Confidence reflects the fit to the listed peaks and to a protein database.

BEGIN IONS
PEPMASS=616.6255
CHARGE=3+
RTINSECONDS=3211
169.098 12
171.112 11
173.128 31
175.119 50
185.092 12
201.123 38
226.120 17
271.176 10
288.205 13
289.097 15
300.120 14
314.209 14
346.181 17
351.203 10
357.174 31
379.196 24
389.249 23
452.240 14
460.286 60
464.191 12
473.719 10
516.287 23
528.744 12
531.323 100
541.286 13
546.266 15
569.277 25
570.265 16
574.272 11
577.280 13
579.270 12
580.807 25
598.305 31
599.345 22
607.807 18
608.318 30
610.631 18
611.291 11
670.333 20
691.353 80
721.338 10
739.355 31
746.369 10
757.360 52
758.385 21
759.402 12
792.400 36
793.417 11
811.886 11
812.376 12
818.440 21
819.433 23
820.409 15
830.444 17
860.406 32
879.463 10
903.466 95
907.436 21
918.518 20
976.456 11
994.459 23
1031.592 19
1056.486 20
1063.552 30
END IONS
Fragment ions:
m/z 175.119: y1
m/z 288.205: y2
m/z 389.249: y3
m/z 460.286: y4
m/z 531.323: y5
m/z 691.353: y6
m/z 346.181: y6^2
m/z 792.400: y7
m/z 907.436: y8
m/z 994.459: y9
m/z 546.266: y10^2
m/z 569.277: b5
m/z 670.333: b6
m/z 757.360: b7
m/z 1056.486: b10
m/z 528.744: b10^2
m/z 579.270: b11^2
m/z 271.176: y2-NH3
m/z 976.456: y9-H2O
m/z 739.355: b7-H2O
m/z 570.265: b11-H2O^2
m/z 541.286: a5
m/z 610.631: precursor-H2O^3
m/z 185.092: int SP
m/z 300.120: int PSD
Proposed peptide: FGNHLTSPSDTC(+57.02)AATLR [99%]
Precursor error: -4.6 ppm
Share of listed intensity explained: 47%
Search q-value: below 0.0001
Source protein: tRNA-t(6)A37 methylthiotransferase (Cdkal1, A0A8C2LWA2)
Protein positions: 521-537
Protein's organism: Cricetulus griseus

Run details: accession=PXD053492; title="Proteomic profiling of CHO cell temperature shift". The sample was sourced from Cricetulus griseus. Experimental condition: strain: CHO-K1 (monoclonal antibody producing); material: cells; medium: SFM-II; treatment: 37 °C (no shift). Protease: trypsin. Fragmentation was carried out by HCD, with Orbitrap Eclipse as the instrument.